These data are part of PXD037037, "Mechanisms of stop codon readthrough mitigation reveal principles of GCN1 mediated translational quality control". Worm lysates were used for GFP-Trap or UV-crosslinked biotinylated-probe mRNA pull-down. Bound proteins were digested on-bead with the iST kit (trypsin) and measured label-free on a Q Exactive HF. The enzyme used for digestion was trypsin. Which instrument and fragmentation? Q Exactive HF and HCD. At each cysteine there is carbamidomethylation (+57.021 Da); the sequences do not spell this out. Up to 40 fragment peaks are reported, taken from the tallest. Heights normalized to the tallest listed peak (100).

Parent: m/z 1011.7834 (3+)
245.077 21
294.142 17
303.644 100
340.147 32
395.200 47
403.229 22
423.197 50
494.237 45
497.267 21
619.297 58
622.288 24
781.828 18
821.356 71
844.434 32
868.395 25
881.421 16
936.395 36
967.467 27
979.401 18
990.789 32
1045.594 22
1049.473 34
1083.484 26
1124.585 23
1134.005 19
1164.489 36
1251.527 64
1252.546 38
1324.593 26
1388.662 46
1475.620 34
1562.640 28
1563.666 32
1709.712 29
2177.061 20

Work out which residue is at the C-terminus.
Arginine, R.

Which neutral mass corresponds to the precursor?
3032.328 Da, which is the difference m/z − 1.00728 multiplied by 3.

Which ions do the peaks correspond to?
403.23 → y3 +LDR
619.30 → y5 +SE
821.36 → y7 +SD
936.40 → y8 +D
1049.47 → y9 +L
1164.49 → y10 +D
1251.53 → y11 +S
1475.62 → y13 +SH
1562.64 → y14 +S
781.83 → y14^2
1709.71 → y15 +F
1083.48 → y19^2
423.20 → b4
494.24 → b5 +A
622.29 → b6 +Q
868.40 → b8 +M[Oxidation]V
967.47 → b9 +V
395.20 → a4
245.08 → internal DE

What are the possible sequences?
DLGHAQM[Oxidation]VVDELFSSHSDLDSDSELDR
Assignment confidence: 99%

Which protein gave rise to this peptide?
Nuclear pore complex protein Nup133 (NUP133, Q8WUM0, Homo sapiens), residues 533 to 559.